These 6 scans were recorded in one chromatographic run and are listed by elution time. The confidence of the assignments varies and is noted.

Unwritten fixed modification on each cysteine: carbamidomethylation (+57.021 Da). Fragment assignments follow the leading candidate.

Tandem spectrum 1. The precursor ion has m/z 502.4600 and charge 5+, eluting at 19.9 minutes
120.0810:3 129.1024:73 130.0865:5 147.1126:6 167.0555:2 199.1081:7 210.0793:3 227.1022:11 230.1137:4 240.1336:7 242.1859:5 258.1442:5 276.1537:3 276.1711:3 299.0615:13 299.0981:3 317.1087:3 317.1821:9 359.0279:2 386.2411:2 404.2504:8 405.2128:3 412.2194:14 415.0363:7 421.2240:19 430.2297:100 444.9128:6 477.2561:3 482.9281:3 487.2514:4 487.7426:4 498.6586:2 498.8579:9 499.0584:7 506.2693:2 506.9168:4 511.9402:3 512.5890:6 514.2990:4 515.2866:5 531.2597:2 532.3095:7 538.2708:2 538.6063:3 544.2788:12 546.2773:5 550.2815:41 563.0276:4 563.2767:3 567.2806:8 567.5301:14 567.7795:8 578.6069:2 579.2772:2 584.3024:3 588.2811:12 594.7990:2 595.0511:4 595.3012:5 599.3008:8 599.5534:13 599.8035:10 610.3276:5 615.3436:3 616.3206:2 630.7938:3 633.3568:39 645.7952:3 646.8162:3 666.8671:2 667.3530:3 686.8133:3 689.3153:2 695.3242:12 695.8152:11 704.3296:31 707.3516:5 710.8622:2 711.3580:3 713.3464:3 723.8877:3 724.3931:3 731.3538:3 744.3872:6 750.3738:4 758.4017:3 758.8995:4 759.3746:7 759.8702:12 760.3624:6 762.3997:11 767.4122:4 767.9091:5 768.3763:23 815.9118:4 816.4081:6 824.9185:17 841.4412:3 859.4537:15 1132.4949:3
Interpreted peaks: {"y1 +K": 147.1126, "y2 +E": 276.1537, "y3 +K": 404.2504, "y4 +Q": 532.3095, "y5 +T": 633.3568, "y5(2+)": 317.1821, "y6 +E": 762.3997, "y7 +P": 859.4537, "y7(2+)": 430.2297, "y8(2+) +D": 487.7426, "y9(2+) +S": 531.2597, "y11(2+) +GG": 588.2811, "y12(2+) +D": 645.7952, "y13(2+) +S": 689.3153, "y16(3+) +NKN": 578.6069, "b2 +IK": 242.1859, "b11(2+)": 666.8671, "b11(3+)": 444.9128, "b13(2+) +GG": 723.8877, "b13(3+)": 482.9281, "b14(2+) +S": 767.4122, "b14(3+)": 511.9402, "b15(2+) +D": 824.9185, "b15(3+)": 550.2815, "y1-H2O": 129.1024, "y1-NH3": 130.0865, "y2-H2O": 258.1442, "y3-H2O": 386.2411, "y4-H2O": 514.2990, "y4-NH3": 515.2866, "y5-H2O": 615.3436, "y6-H2O": 744.3872, "y7-H2O": 841.4412, "y7-H2O(2+)": 421.2240, "y11-H2O(2+)": 579.2772, "b14-H2O(2+)": 758.4017, "b15-H2O(2+)": 815.9118, "b15-NH3(2+)": 816.4081, "prec-H2O(5+)": 498.6586, "prec-NH3(5+)": 498.8579, "internal PE-CO": 199.1081, "internal PE": 227.1022, "internal TQ": 230.1137, "internal KF": 276.1711, "internal NSD-H2O": 299.0981, "internal NSD": 317.1087, "internal FKE": 405.2128, "internal ETQK": 487.2514, "internal PETQK": 584.3024, "internal PETQKE": 713.3464, "imm(F)": 120.0810, "prec-NH3(5+) iso1": 499.0584, "b13(2+) iso1": 724.3931, "b14-H2O(2+) iso1": 758.8995, "b14(2+) iso1": 767.9091}
Proposed peptide: IKFKEKNKNSDGGSDPETQKEK via the M+1 peak (prob. 90%)
Neutral mass: 2507.264 Da (M+1 peak)

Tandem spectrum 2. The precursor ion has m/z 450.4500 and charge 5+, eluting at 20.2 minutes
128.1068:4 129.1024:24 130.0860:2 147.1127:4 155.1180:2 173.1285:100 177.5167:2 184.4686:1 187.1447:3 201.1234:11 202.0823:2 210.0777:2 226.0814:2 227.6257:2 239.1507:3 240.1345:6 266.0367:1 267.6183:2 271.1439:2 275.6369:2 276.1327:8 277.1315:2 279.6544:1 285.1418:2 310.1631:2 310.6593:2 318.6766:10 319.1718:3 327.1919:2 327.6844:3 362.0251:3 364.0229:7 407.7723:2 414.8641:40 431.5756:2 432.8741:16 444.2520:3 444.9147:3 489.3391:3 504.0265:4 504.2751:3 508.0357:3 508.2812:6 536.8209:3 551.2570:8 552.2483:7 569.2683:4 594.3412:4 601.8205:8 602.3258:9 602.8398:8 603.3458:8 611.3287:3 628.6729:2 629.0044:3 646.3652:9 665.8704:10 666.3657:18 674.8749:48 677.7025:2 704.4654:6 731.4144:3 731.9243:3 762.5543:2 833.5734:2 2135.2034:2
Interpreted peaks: {"y1 +K": 147.1127, "y4 +TLK": 489.3391, "y6 +SK": 704.4654, "y11(2+)": 646.3652, "y12(2+) +G": 674.8749, "y13(2+) +L": 731.4144, "b2 +SI": 201.1234, "y1-H2O": 129.1024, "y1-NH3": 130.0860, "y9-H2O(2+)": 536.8209, "y12-H2O(2+)": 665.8704, "y12-NH3(2+)": 666.3657, "a2": 173.1285, "internal SN": 202.0823}
Proposed peptide: SIQKQN[Deamidated]SLGSNEEKSKTLKK (prob. 35%); alternatively SIQKQ[Deamidated]NSLGSNEEKSKTLKK (prob. 25%); alternatively SIQ[Deamidated]KQNSLGSNEEKSKTLKK (prob. 20%); alternatively SIQKQNSLGSNEEKSKTLKK via the M+1 peak (prob. 5%)
Neutral mass: 2247.214 Da

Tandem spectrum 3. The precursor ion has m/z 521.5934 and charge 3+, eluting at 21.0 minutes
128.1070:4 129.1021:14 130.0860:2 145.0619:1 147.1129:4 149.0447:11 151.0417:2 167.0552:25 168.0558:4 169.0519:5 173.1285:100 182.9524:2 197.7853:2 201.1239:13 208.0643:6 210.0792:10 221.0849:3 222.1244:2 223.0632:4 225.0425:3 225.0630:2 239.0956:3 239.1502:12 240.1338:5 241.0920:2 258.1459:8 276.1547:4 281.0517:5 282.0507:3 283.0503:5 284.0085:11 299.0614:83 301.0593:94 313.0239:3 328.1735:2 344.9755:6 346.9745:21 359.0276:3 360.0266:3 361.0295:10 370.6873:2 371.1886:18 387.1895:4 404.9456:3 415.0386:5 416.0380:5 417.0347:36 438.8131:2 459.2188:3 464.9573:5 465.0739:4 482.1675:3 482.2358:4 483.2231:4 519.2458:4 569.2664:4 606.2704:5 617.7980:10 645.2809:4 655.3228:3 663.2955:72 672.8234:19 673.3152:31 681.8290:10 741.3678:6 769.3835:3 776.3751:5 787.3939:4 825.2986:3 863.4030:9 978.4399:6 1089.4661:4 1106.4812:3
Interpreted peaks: {"y1 +K": 147.1129, "y2 +E": 276.1547, "y4 +NE": 519.2458, "y5 +S": 606.2704, "y6 +G": 663.2955, "y7 +L": 776.3751, "y8 +S": 863.4030, "y9 +N[Deamidated]": 978.4399, "y10 +Q": 1106.4812, "y11(2+) +K": 617.7980, "y12(2+) +Q": 681.8290, "b2 +SI": 201.1239, "b7": 787.3939, "y1-H2O": 129.1021, "y1-NH3": 130.0860, "y2-H2O": 258.1459, "y3-H2O": 387.1895, "y6-H2O": 645.2809, "y10-NH3": 1089.4661, "y12-H2O(2+)": 672.8234, "y12-NH3(2+)": 673.3152, "b7-H2O": 769.3835, "a2": 173.1285, "internal GS": 145.0619, "internal KQN[Deamidated]S": 459.2188}
Proposed peptide: SIQKQN[Deamidated]SLGSNEEK (prob. 95%)
Precursor mass error: -0.0 ppm
Neutral mass: 1561.758 Da

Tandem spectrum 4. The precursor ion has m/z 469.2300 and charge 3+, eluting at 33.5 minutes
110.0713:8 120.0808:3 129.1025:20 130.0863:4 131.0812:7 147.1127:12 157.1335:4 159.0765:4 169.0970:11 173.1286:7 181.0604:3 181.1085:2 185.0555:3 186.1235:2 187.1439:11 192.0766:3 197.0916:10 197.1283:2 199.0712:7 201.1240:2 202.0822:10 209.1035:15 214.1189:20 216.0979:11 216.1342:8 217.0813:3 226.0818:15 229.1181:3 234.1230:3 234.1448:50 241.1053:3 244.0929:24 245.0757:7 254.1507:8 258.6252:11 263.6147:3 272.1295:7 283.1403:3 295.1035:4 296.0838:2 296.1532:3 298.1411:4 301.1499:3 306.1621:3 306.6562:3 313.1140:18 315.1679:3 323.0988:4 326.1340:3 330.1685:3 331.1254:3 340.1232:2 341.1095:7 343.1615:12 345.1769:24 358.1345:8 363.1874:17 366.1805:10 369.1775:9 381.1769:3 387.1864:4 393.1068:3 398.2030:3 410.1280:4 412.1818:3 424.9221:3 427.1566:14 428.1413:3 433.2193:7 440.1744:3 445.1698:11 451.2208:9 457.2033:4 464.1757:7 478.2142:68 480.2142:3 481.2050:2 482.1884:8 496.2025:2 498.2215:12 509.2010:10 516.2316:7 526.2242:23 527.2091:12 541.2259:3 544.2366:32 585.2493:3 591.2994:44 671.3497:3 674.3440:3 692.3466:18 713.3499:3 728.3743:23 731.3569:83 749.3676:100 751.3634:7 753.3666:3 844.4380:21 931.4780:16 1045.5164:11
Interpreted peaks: {"y1 +K": 147.1127, "y2 +S": 234.1448, "y3 +E": 363.1874, "y4 +D": 478.2142, "y5 +L": 591.2994, "y5(2+)": 296.1532, "y6 +T": 692.3466, "y7 +G": 749.3676, "b2 +VN": 214.1189, "b3 +E": 343.1615, "b4 +N": 457.2033, "b5 +S": 544.2366, "y1-H2O": 129.1025, "y1-NH3": 130.0863, "y2-H2O": 216.1342, "y3-H2O": 345.1769, "y7-H2O": 731.3569, "y7-H2O(2+)": 366.1805, "y8-H2O": 844.4380, "y9-H2O": 931.4780, "y10-H2O": 1045.5164, "b2-NH3": 197.0916, "b3-NH3": 326.1340, "b4-NH3": 440.1744, "b5-H2O": 526.2242, "b5-NH3": 527.2091, "a2": 186.1235, "a3": 315.1679, "internal GT-CO": 131.0812, "internal GT": 159.0765, "internal SL-CO": 173.1286, "internal ES-H2O": 199.0712, "internal SL": 201.1240, "internal NS": 202.0822, "internal NE-CO": 216.0979, "internal ES": 217.0813, "internal NE-H2O": 226.0818, "internal LD": 229.1181, "internal NE": 244.0929, "internal DE": 245.0757, "internal ENS-H2O": 313.1140, "internal TLD": 330.1685, "internal ENS": 331.1254, "internal NEN-H2O": 340.1232, "internal NEN": 358.1345, "internal GTLD": 387.1864, "internal NENS": 445.1698}
Proposed peptide: VNENSLGTLDESK (prob. 99%)
Precursor mass error: -3.6 ppm
Neutral mass: 1404.668 Da

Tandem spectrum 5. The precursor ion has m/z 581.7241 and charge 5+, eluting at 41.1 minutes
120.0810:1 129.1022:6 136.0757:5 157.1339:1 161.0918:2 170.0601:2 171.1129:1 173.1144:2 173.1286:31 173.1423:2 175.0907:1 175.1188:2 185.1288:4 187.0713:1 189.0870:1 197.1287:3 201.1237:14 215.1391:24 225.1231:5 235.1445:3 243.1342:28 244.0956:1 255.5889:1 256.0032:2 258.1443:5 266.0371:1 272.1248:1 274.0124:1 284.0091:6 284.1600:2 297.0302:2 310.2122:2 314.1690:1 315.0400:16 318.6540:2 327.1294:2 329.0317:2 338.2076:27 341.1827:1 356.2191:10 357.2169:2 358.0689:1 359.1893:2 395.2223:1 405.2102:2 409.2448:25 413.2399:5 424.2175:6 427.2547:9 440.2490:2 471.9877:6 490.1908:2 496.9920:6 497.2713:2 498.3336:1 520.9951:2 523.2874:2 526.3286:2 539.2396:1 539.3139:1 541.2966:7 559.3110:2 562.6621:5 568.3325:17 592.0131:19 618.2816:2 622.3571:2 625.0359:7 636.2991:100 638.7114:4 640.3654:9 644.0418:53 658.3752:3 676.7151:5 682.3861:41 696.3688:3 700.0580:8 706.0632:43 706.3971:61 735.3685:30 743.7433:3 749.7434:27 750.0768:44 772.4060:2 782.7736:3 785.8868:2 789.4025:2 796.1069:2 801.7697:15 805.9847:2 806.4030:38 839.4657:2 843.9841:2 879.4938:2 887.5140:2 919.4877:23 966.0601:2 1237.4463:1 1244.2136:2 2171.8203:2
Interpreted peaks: {"y1 +R": 175.1188, "y14(3+)": 568.3325, "y15(2+) +A": 887.5140, "y15(3+)": 592.0131, "y16(3+) +V": 625.0359, "y17(3+) +G": 644.0418, "y18(3+) +D": 682.3861, "y19(3+) +A": 706.0632, "y20(3+) +M": 749.7434, "y21(3+) +V": 782.7736, "y22(3+) +G": 801.7697, "y23(3+) +L": 839.4657, "b2 +TV": 201.1237, "b6": 559.3110, "b7 +V": 658.3752, "b3-H2O": 284.1600, "b6-H2O": 541.2966, "b7-H2O": 640.3654, "a2": 173.1286, "internal SLG": 258.1443, "internal DGV": 272.1248, "imm(F)": 120.0810, "y19(3+) iso1": 706.3971, "y20(3+) iso1": 750.0768}
Proposed peptide: TVTSLGVMADGVAPVFKKRRTENGKSR (prob. 90%)
Precursor mass error: +2.7 ppm
Neutral mass: 2903.584 Da

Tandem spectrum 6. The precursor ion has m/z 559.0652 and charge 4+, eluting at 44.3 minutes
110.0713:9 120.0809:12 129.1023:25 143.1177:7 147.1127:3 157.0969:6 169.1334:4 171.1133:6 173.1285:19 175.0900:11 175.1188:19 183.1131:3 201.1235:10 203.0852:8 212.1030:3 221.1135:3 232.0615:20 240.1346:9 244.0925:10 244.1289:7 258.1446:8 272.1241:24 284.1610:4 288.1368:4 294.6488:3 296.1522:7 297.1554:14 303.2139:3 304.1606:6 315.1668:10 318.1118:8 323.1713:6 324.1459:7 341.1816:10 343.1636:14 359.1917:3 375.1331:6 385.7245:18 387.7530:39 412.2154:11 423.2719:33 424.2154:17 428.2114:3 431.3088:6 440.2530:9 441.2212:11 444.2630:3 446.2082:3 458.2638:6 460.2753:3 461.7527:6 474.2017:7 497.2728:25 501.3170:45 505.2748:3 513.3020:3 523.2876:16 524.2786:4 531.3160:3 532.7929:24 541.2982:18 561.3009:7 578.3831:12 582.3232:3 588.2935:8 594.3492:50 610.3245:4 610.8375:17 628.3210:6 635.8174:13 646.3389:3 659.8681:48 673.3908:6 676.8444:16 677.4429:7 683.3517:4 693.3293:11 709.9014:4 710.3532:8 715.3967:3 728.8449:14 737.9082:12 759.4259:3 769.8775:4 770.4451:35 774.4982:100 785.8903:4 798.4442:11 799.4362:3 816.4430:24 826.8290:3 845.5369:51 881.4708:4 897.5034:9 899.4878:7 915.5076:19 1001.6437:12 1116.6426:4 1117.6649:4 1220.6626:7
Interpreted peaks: {"y1 +R": 175.1188, "y2 +K": 303.2139, "y3 +K": 431.3088, "y4 +F": 578.3831, "y5 +V": 677.4429, "y6 +P": 774.4982, "y6(2+)": 387.7530, "y7 +A": 845.5369, "y7(2+)": 423.2719, "y9(2+) +GV": 501.3170, "y10 +D": 1116.6426, "y11(2+) +A": 594.3492, "y12(2+) +M": 659.8681, "y12(3+)": 440.2530, "y14(2+) +GV": 737.9082, "b2 +EK": 258.1446, "b3 +T": 359.1917, "b4 +V": 458.2638, "b6 +TS": 646.3389, "b7 +L": 759.4259, "b8 +G": 816.4430, "b9 +V": 915.5076, "b2-H2O": 240.1346, "b3-H2O": 341.1816, "b5-H2O": 541.2982, "b8-H2O": 798.4442, "b9-H2O": 897.5034, "internal GV-CO": 129.1023, "internal LG-CO": 143.1177, "internal GV": 157.0969, "internal LG": 171.1133, "internal TV-CO": 173.1285, "internal MA-CO": 175.0900, "internal TV-H2O": 183.1131, "internal TV": 201.1235, "internal MA": 203.0852, "internal ADG": 244.0925, "internal DGV": 272.1241, "internal GVM": 288.1368, "internal MAD": 318.1118, "internal ADGV": 343.1636, "internal MADG": 375.1331, "imm(F)": 120.0809}
Proposed peptide: EKTVTSLGVMADGVAPVFKKR (prob. 99%)
Precursor mass error: +0.7 ppm
Neutral mass: 2232.232 Da

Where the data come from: Organism(s): Homo sapiens. The proteins had been digested by trypsin. Fragmentation = HCD.